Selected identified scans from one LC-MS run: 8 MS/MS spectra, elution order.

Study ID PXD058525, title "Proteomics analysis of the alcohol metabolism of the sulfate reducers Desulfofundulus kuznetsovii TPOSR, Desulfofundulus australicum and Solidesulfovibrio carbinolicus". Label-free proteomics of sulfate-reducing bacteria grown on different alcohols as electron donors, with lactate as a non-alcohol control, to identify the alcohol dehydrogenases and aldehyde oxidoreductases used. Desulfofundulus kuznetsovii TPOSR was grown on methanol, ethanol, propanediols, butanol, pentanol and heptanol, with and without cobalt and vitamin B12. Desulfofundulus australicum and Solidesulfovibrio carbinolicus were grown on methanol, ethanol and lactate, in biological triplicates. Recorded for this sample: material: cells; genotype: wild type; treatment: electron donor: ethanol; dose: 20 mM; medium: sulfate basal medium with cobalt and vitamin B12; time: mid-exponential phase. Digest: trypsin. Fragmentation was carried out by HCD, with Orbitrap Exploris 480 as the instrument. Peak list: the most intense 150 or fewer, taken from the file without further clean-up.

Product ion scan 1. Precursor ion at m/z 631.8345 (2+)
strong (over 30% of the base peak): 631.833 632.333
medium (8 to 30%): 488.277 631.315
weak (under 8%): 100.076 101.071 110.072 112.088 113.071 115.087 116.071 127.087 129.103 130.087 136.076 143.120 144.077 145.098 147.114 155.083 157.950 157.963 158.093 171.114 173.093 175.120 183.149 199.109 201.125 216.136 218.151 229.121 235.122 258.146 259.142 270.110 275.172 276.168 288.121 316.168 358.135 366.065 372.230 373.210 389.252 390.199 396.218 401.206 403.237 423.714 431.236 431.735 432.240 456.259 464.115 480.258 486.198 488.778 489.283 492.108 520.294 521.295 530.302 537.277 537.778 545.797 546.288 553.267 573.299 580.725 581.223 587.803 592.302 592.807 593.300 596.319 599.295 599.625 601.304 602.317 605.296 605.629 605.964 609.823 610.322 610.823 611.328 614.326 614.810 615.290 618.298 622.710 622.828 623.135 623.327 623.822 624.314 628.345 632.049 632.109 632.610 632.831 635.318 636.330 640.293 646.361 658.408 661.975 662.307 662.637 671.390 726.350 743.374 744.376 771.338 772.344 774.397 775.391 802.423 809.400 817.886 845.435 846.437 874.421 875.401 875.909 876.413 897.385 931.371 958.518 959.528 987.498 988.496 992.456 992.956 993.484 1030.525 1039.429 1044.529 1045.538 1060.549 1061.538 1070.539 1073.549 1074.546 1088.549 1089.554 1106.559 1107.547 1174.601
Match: ATDIARDMITR
Probability: 99%
Not ruled out: n/a
Explained intensity: 81%; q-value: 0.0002
Assignments: 112.088: Imm-R-NH3, 145.098: a2+, 155.083: b2-H2O+, 158.093: y1-NH3+, 173.093: b2+, 175.120: y1+, 201.125: internal DI-CO, 229.121: internal DI, 259.142: y2-NH3+, 270.110: b3-H2O+, 276.168: y2+, 288.121: b3+, 372.230: y3-NH3+, 373.210: a4+, 389.252: y3+, 396.218: y6++, 401.206: b4+, 431.735: y7++, 432.240: y7++ 13C, 456.259: internal DIAR, 488.277: y8++, 488.778: y8++ 13C, 489.283: y8++ 13C2, 520.294: y4+, 521.295: y4+ 13C, 537.277: y9-NH3++, 537.778: y9-NH3++ 13C, 545.797: y9++, 587.803: y10-NH3++, 596.319: y10++, 618.298: y5-NH3+, 622.828: p-H2O++, 623.327: p-H2O++ 13C, 628.345: b6+, 631.833: p++, 632.333: p++ 13C, 632.831: p++ 13C2, 635.318: y5+, 726.350: b7-NH3+, 743.374: b7+, 744.376: b7+ 13C, 774.397: y6-NH3+, 845.435: y7-NH3+, 846.437: y7-NH3+ 13C, 874.421: b8+, 958.518: y8-NH3+, 987.498: b9+, 988.496: b9+ 13C, 1060.549: a10+, 1070.539: b10-H2O+, 1073.549: y9-NH3+, 1074.546: y9-NH3+ 13C, 1088.549: b10+, 1089.554: b10+ 13C, 1174.601: y10-NH3+

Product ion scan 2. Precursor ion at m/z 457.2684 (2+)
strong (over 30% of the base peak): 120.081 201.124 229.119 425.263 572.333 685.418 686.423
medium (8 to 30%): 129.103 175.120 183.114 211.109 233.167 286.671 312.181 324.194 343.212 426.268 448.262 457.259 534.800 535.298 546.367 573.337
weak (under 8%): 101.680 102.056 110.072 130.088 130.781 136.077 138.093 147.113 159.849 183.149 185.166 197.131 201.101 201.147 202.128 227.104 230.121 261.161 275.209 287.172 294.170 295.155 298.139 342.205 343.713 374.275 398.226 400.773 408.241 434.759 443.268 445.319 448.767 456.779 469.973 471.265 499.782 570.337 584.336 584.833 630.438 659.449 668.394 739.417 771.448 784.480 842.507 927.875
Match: EVLFLHR
Probability: 99%
Not ruled out: n/a
Explained intensity: 75%; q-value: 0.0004
Assignments: 102.056: a1+, 110.072: Imm-H, 120.081: Imm-F, 175.120: y1+, 201.124: a2+, 202.128: a2+ 13C, 211.109: b2-H2O+, 229.119: b2+, 230.121: b2+ 13C, 233.167: internal LF-CO, 261.161: internal LF, 286.671: y4++, 287.172: y4++ 13C, 294.170: y2-H2O+, 295.155: y2-NH3+, 312.181: y2+, 324.194: b3-H2O+, 342.205: b3+, 343.212: y5++, 343.713: y5++ 13C, 408.241: y3-NH3+, 425.263: y3+, 426.268: y3+ 13C, 448.262: p-H2O++, 448.767: p-H2O++ 13C, 471.265: b4-H2O+, 572.333: y4+, 573.337: y4+ 13C, 668.394: y5-NH3+, 685.418: y5+, 686.423: y5+ 13C, 739.417: b6+, 784.480: y6+

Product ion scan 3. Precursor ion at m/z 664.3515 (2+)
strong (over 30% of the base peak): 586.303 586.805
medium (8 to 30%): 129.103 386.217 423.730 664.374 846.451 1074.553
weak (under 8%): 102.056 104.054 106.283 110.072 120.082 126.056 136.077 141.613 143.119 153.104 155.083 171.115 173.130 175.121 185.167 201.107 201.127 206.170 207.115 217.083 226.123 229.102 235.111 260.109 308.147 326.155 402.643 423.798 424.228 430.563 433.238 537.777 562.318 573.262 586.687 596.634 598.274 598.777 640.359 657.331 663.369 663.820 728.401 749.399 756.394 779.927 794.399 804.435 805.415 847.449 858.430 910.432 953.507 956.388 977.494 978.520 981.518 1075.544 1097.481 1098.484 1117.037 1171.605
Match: GVPPMPPIGSGYR
Probability: 99%
Not ruled out: n/a
Explained intensity: 59%; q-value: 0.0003
Assignments: 104.054: Imm-M, 129.103: a2+, 136.077: Imm-Y, 143.119: internal IG-CO, 171.115: internal IG, 175.121: y1+, 201.107: internal PM-CO, 229.102: internal PM, 326.155: internal PPM, 423.730: y8++, 424.228: y8++ 13C, 537.777: y10++, 586.303: y11++, 586.805: y11++ 13C, 749.399: y7+, 977.494: y9+, 1074.553: y10+, 1171.605: y11+

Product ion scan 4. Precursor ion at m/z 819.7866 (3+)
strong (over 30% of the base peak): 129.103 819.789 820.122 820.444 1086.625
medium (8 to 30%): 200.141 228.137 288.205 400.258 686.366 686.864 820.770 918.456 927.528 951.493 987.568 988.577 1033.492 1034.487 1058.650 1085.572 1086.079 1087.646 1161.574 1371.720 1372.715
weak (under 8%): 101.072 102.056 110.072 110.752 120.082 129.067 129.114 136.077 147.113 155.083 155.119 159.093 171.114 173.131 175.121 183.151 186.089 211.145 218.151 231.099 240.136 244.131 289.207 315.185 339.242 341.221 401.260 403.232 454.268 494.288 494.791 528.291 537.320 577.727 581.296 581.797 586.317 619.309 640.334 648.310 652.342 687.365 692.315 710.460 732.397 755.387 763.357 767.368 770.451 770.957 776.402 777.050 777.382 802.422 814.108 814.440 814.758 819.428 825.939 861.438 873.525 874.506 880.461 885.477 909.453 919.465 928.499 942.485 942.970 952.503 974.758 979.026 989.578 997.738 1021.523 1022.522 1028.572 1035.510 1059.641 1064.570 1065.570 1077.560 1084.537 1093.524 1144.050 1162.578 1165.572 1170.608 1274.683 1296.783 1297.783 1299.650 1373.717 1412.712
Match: LLIRVDYNVPLKDGEITDDLR
Probability: 99%
Not ruled out: n/a
Explained intensity: 54%; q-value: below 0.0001
Assignments: 102.056: Imm-E, 129.114: Imm-R, 136.077: Imm-Y, 175.121: y1+, 183.151: internal PL-CO, 211.145: internal PL, 244.131: internal KD, 288.205: y2+, 289.207: y2+ 13C, 339.242: internal PLK, 403.232: y3+, 454.268: internal PLKD, 494.288: b8++, 494.791: b8++ 13C, 581.296: y10++, 581.797: y10++ 13C, 619.309: y5+, 640.334: internal PLKDGE, 686.366: y12++, 686.864: y12++ 13C, 687.365: y12++ 13C2, 710.460: b6+, 732.397: y6+, 770.451: b13++, 770.957: b13++ 13C, 814.108: p-NH3+++, 814.440: p-NH3+++ 13C, 819.789: p+++, 820.122: p+++ 13C, 861.438: y7+, 873.525: b7+, 918.456: y8+, 919.465: y8+ 13C, 987.568: b8+, 988.577: b8+ 13C, 989.578: b8+ 13C2, 1033.492: y9+, 1034.487: y9+ 13C, 1058.650: a9+, 1085.572: b19++, 1086.079: b19++ 13C, 1086.625: b9+, 1161.574: y10+, 1162.578: y10+ 13C, 1274.683: y11+, 1296.783: b11+, 1297.783: b11+ 13C, 1371.720: y12+, 1372.715: y12+ 13C, 1373.717: y12+ 13C2

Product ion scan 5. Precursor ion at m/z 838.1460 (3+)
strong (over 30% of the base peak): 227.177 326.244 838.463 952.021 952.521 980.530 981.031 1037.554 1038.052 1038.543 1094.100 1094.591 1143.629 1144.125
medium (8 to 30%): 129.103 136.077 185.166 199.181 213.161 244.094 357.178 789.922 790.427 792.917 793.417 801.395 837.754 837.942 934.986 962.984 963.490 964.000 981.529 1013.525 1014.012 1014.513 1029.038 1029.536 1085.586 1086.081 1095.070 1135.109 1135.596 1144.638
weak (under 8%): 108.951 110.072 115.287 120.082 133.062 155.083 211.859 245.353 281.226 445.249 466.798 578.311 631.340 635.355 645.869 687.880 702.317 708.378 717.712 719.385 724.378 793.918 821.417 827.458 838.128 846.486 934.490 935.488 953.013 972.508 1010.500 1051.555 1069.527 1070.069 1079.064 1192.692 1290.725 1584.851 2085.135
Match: ILVLNGPNLGFIGVRQPEIYGSR
Probability: 90%
Not ruled out: n/a
Explained intensity: 61%; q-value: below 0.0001
Assignments: 120.082: Imm-F, 136.077: Imm-Y, 155.083: internal GP, 185.166: internal LV-CO, 199.181: a2+, 213.161: internal LV, 227.177: b2+, 326.244: b3+, 631.340: y11++, 687.880: y12++, 724.378: y6+, 789.922: y14++, 790.427: y14++ 13C, 821.417: y7+, 846.486: y15++, 952.021: y17++, 952.521: y17++ 13C, 980.530: y18++, 981.031: y18++ 13C, 981.529: y18++ 13C2, 1029.038: y19-NH3++, 1029.536: y19-NH3++ 13C, 1037.554: y19++, 1038.052: y19++ 13C, 1085.586: y20-NH3++, 1086.081: y20-NH3++ 13C, 1094.100: y20++, 1135.109: y21-NH3++, 1143.629: y21++, 1144.125: y21++ 13C

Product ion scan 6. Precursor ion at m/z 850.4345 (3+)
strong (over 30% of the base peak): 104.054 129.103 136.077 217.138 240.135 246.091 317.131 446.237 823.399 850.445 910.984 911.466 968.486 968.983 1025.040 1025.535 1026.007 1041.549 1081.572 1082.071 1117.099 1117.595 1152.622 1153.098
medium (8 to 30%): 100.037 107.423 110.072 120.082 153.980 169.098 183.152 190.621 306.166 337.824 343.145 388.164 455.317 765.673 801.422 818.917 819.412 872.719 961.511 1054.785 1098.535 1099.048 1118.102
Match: MNAALLDALGRELGPGFVYDEAAR
Probability: 90%
Not ruled out: n/a
Explained intensity: 59%; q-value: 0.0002
Assignments: 104.054: Imm-M, 120.082: Imm-F, 136.077: Imm-Y, 246.091: b2+, 317.131: b3+, 388.164: b4+, 446.237: y4+, 818.917: y15++, 819.412: y15++ 13C, 823.399: y7+, 910.984: y17++, 968.486: y18++, 968.983: y18++ 13C, 1025.040: y19++, 1025.535: y19++ 13C, 1081.572: y20++, 1082.071: y20++ 13C, 1117.099: y21++, 1117.595: y21++ 13C, 1118.102: y21++ 13C2, 1152.622: y22++

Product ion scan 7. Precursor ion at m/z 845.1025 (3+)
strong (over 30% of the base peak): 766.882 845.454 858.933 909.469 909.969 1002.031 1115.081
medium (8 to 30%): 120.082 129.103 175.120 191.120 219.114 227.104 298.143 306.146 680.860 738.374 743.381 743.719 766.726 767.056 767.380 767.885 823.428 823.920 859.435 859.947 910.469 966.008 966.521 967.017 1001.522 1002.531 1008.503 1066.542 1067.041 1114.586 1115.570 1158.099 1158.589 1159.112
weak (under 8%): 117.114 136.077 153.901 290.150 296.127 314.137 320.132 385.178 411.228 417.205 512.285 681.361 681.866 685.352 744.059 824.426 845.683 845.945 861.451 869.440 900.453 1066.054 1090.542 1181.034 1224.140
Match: FASPEALTALGDAAANLFTRPEDR
Probability: 99%
Not ruled out: n/a
Explained intensity: 57%; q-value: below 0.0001
Assignments: 120.082: Imm-F, 175.120: y1+, 191.120: a2+, 219.114: b2+, 227.104: internal PE, 290.150: y2+, 296.127: internal SPE-H2O, 298.143: internal PEA, 306.146: b3+, 314.137: internal SPE, 385.178: internal ASPE, 411.228: internal PEAL, 680.860: y12++, 681.361: y12++ 13C, 681.866: y12++ 13C2, 738.374: y13++, 766.882: y14++, 767.380: y14++ 13C, 767.885: y14++ 13C2, 823.428: y15++, 858.933: y16++, 859.435: y16++ 13C, 900.453: y17-H2O++, 909.469: y17++, 909.969: y17++ 13C, 910.469: y17++ 13C2, 966.008: y18++, 1001.522: b10+, 1002.531: b10+ 13C, 1066.054: y20++, 1114.586: y21++, 1115.081: y21++ 13C, 1158.099: y22++

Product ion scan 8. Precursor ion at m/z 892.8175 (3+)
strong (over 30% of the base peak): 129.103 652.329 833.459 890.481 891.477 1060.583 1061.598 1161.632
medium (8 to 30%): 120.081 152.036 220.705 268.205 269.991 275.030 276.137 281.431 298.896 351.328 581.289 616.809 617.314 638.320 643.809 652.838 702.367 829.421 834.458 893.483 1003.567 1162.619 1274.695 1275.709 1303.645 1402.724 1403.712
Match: KPGGGVADFQGFAAVLTGLGPTFELAR
Probability: 90%
Not ruled out: n/a
Explained intensity: 68%; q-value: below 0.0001
Assignments: 120.081: Imm-F, 276.137: internal FQ, 581.289: b12++, 616.809: b13++, 617.314: b13++ 13C, 643.809: b14-NH3++, 652.329: b14++, 829.421: b9+, 833.459: y7+, 834.458: y7+ 13C, 890.481: y8+, 891.477: y8+ 13C, 1003.567: y9+, 1060.583: y10+, 1161.632: y11+, 1274.695: y12+, 1275.709: y12+ 13C, 1303.645: b14+, 1402.724: b15+